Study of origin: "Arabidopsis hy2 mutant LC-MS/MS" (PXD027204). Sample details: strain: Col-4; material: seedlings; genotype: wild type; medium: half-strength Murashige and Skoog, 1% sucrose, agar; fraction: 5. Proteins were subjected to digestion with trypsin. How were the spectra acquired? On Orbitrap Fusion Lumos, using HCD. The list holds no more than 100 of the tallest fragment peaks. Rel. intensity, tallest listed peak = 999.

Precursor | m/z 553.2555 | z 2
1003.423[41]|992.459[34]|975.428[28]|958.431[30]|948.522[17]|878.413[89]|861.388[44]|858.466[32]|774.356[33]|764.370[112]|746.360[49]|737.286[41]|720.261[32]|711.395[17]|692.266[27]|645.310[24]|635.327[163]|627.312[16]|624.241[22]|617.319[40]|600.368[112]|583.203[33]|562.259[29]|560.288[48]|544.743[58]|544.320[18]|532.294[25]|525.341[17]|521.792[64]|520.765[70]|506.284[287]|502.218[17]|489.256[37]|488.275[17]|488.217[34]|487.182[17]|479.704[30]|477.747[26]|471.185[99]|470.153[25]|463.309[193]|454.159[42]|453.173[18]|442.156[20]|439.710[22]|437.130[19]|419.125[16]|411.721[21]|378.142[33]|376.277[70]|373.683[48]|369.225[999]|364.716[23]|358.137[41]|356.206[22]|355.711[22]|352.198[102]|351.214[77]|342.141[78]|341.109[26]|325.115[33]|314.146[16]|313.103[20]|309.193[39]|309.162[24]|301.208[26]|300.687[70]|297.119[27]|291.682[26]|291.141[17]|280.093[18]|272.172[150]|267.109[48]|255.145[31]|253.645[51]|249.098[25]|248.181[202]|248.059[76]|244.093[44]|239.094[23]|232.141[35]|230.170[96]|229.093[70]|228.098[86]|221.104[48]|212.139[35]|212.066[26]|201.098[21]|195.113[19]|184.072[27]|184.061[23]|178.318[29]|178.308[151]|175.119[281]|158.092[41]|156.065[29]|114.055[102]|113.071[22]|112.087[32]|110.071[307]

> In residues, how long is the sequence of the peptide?
It has 9 residues.

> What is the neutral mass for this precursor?
In daltons, 1104.496, from (m/z − 1.00728) × 2.

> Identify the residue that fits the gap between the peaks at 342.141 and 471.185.
The spacing of 129.044 matches glutamate (E), whose residue mass is 129.043.

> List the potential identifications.
[Acetyl]-ANNEEHPPR (very high, 99%)

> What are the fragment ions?
110.07: immonium H; 112.09: immonium R-NH3; 114.06: b1; 158.09: y1-NH3; 175.12: y1; 195.11: int(PP); 201.10: int(NN-CO); 228.10: b2; 229.09: int(NN); 244.09: int(NE); 249.10: int(EH-H2O); 253.65: y4++; 255.15: y2-NH3; 267.11: int(EH); 272.17: y2; 309.16: y5-H2O++; 314.15: a3; 325.12: b3-NH3; 342.14: b3; 351.21: y3-H2O; 352.20: y3-NH3; 358.14: int(NNE); 369.23: y3; 373.68: y6-H2O++; 439.71: y7++; 453.17: b4-H2O; 454.16: b4-NH3; 471.19: b4; 487.18: int(NNEE); 488.22: y8-NH3++; 488.28: y4-H2O; 489.26: y4-NH3; 506.28: y4; 544.74: prec-NH3++; 583.20: b5-NH3; 617.32: y5-H2O; 635.33: y5; 720.26: b6-NH3; 737.29: b6; 746.36: y6-H2O; 764.37: y6; 861.39: y7-NH3; 878.41: y7; 975.43: y8-NH3; 992.46: y8